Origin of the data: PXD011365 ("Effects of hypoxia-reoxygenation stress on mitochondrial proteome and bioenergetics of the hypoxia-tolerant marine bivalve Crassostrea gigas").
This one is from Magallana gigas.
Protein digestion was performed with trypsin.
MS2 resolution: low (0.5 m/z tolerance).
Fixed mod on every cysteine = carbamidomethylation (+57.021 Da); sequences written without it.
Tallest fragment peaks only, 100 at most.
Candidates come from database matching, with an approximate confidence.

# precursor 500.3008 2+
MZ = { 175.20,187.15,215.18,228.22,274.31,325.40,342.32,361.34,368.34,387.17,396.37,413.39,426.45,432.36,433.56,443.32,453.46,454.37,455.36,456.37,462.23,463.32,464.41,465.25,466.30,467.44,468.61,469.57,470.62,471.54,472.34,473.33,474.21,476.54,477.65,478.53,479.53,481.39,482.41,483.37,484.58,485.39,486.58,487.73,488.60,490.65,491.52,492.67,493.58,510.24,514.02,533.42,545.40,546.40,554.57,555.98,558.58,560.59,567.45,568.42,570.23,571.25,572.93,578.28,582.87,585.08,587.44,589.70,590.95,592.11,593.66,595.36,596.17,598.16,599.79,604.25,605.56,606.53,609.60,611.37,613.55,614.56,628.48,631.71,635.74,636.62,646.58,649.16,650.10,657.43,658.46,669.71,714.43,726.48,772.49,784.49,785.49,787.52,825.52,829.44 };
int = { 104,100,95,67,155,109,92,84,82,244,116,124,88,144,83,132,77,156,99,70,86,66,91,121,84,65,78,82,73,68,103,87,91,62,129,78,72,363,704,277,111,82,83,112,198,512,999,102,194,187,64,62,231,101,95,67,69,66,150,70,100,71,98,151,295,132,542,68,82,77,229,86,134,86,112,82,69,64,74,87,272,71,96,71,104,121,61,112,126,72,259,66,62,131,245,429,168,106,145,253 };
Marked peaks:
175.20,y1
274.31,y2
587.44,y5
658.46,y6
772.49,y7
228.22,b3
342.32,b4
726.48,b8
825.52,b9
482.41,y4-H2O
595.36,b7-H2O
491.52,prec-H2O 2+
Top hit: GGLNASLLVR
Confidence: near certain, 99%
PTMs: none
Chemical formula: C43H78N14O13
Backbone bonds with an ion: 5 of 9
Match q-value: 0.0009
Stretches of unproven order: G1-L3, S6-L8